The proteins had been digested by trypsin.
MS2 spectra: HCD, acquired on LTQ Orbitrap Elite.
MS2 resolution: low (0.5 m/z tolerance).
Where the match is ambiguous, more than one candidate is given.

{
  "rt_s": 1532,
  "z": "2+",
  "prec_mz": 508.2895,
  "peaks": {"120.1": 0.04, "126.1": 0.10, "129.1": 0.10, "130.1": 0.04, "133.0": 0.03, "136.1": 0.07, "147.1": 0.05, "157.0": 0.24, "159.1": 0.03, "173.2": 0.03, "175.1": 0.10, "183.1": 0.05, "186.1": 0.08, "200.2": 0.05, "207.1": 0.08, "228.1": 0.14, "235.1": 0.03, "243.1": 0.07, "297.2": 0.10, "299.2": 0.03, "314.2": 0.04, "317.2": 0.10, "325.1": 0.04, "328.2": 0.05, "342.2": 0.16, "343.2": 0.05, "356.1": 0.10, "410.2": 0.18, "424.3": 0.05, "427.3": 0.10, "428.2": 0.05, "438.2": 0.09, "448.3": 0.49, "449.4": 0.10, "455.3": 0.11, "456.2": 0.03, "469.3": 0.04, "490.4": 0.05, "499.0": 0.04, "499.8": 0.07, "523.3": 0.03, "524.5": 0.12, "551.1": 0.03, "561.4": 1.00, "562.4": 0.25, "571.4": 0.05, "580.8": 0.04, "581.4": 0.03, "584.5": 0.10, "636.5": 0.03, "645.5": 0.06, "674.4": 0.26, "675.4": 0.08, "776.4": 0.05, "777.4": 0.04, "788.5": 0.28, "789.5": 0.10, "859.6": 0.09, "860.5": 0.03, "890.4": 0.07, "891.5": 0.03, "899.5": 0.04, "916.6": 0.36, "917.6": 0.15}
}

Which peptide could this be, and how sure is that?
VGANIIMAAR, almost certain, 99%

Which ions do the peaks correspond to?
* 561.4 = y5
* 448.3 = y4
* 916.6 = y9
* 788.5 = y7
* 674.4 = y6
* 562.4 = y5 iso1
* 157.0 = b2
* 342.2 = b4
* 917.6 = y9 iso1
* 228.1 = b3
* 455.3 = b5
* 317.2 = y3
* 427.3 = a5
* 789.5 = y7 iso1
* 175.1 = y1
* 129.1 = a2
* 449.4 = y4 iso1
* 438.2 = b5-NH3
* 859.6 = y8
* 675.4 = y6 iso1
* 200.2 = a3
* 899.5 = y9-NH3
* 314.2 = a4
* 325.1 = b4-NH3
* 456.2 = b5 iso1
* 860.5 = y8 iso1
* 299.2 = y3-H2O

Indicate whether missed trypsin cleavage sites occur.
None present.

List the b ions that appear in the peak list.
b2, b3, b4 and b5.

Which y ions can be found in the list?
y1, y3, y4, y5, y6, y7, y8 and y9.